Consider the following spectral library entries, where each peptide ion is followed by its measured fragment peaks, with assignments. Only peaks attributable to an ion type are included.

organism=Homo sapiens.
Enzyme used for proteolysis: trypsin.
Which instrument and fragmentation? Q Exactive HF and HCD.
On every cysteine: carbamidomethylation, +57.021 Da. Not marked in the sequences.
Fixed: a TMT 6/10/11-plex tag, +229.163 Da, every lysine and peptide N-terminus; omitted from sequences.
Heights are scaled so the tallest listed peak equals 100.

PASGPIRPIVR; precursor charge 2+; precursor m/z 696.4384
m/z = 175.119 | RelativeIntensity = 52 | ion = y(1)+; m/z = 230.170 | RelativeIntensity = 100 | ion = tag ion; m/z = 370.265 | RelativeIntensity = 14 | ion = a(2)+; m/z = 398.260 | RelativeIntensity = 20 | ion = b(2)+; m/z = 454.780 | RelativeIntensity = 12 | ion = b(7)++;
m/z = 484.324 | RelativeIntensity = 23 | ion = y(4)+; m/z = 485.292 | RelativeIntensity = 17 | ion = b(3)+; m/z = 542.314 | RelativeIntensity = 25 | ion = b(4)+; m/z = 687.924 | RelativeIntensity = 91 | ion = parent-NH3++; m/z = 724.456 | RelativeIntensity = 10 | ion = a(6)+;
m/z = 752.450 | RelativeIntensity = 13 | ion = b(6)+; m/z = 891.524 | RelativeIntensity = 24 | ion = b(7)-NH3+
Match confidence: confident, 99%